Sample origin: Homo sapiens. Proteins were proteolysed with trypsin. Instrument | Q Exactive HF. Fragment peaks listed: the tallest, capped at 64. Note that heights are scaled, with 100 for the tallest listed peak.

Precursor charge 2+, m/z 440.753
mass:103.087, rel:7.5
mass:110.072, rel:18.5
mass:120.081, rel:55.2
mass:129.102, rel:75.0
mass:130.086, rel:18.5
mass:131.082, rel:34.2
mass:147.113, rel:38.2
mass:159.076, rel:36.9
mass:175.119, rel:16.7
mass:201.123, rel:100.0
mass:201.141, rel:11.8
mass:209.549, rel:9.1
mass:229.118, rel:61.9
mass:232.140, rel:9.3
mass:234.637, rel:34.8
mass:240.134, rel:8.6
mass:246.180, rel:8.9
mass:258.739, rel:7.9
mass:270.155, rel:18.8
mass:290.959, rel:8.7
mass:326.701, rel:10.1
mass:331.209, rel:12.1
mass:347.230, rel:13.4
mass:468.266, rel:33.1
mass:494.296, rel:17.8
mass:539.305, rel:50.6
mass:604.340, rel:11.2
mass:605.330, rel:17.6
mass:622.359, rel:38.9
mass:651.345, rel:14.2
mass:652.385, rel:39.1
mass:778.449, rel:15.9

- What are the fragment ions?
  175.119 → y1
232.140 → y2
331.209 → y3
468.266 → y4
234.637 → y4^2
539.305 → y5
270.155 → y5^2
652.385 → y6
326.701 → y6^2
229.118 → b2
201.123 → a2
110.072 → imm. H

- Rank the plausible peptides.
  DLLAHVGR, probability 99%